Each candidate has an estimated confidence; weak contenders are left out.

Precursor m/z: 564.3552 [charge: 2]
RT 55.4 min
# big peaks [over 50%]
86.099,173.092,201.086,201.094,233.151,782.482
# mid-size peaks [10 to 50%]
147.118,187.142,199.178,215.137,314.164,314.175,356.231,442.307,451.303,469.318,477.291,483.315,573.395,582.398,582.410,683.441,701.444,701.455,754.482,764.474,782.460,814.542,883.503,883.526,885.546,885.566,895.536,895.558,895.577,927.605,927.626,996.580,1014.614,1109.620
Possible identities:
#1 AELLQKVITL [near certain]
Modified residues: none | Theoretical neutral mass: 1126.6962 Da | Precursor error: -0.3 ppm | Backbone bonds with an ion: 6 of 9 | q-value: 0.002 | Source protein: RAS guanyl-releasing protein 1 (RASGRP1, O95267) | Location: 100-109 | Taxon: Homo sapiens | Observed mass: 1126.696 Da
Labelled peaks: 86.099 -> immonium L/I, 173.092 -> a2, 201.086 -> b2, 215.137 -> y2-H2O, 233.151 -> y2, 314.175 -> b3, 356.231 -> int. QKV, 442.307 -> int. KVIT, 469.318 -> int. LQKV, 573.395 -> y5, 683.441 -> y6-H2O, 701.455 -> y6, 754.482 -> a7, 764.474 -> b7-H2O, 782.482 -> b7, 814.542 -> y7, 895.558 -> b8, 927.626 -> y8

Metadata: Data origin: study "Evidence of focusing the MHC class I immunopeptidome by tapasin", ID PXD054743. The sample under study is from Homo sapiens. Sample details: strain: LCL 721.220; material: B-lymphoblast cell line; genotype: HLA-B*44:05 with tapasin; extract: MHC class I immunoaffinity purified peptides, acid eluted; fraction: 1. Protease treatment was omitted before the peptides were measured. The spectra were recorded on TripleTOF 5600.